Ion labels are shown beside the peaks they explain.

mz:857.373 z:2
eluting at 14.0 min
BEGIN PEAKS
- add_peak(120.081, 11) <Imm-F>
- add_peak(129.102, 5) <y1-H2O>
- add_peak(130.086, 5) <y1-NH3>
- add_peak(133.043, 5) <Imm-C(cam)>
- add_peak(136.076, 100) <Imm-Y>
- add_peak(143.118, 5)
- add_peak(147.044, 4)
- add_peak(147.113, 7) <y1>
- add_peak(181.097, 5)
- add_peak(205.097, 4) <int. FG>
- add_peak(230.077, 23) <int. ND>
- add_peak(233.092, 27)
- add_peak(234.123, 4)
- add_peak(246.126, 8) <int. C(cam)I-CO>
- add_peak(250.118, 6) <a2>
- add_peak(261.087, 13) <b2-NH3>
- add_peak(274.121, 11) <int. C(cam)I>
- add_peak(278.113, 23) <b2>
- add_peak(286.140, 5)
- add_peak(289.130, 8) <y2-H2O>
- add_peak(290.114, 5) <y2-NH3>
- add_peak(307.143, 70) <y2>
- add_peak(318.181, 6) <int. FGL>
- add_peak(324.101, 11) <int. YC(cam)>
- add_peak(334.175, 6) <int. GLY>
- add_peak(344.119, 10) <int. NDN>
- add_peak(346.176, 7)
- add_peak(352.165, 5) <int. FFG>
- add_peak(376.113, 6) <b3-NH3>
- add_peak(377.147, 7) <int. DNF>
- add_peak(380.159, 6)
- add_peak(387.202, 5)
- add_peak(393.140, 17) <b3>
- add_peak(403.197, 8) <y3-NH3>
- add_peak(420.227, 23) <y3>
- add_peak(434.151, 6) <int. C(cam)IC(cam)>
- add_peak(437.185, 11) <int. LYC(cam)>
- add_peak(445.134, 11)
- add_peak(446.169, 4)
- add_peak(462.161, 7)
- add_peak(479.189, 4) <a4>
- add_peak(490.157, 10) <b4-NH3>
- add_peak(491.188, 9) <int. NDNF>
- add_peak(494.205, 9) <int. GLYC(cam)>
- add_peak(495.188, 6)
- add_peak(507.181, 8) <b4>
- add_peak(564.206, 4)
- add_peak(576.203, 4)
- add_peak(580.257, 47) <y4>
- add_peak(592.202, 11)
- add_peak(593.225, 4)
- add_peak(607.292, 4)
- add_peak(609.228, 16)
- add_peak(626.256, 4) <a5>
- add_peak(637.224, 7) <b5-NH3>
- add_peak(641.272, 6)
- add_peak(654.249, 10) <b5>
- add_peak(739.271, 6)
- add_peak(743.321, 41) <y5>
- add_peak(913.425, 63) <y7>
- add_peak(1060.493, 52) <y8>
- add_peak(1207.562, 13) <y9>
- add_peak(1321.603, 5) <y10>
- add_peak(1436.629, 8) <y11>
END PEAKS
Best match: YNDNFFGLYC(cam)IC(cam)K, probability 0.99
Mods: carbamidomethylation on C10 and carbamidomethylation on C12; Explained intensity: 83%; Bond coverage: 10 of 12; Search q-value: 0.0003

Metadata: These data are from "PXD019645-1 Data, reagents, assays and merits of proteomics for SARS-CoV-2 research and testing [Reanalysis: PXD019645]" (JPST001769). The data also served to build spectral libraries for DIA and PRM assays of SARS-CoV-2 proteins. Enzyme: trypsin. Acquisition was done on Orbitrap Fusion Lumos.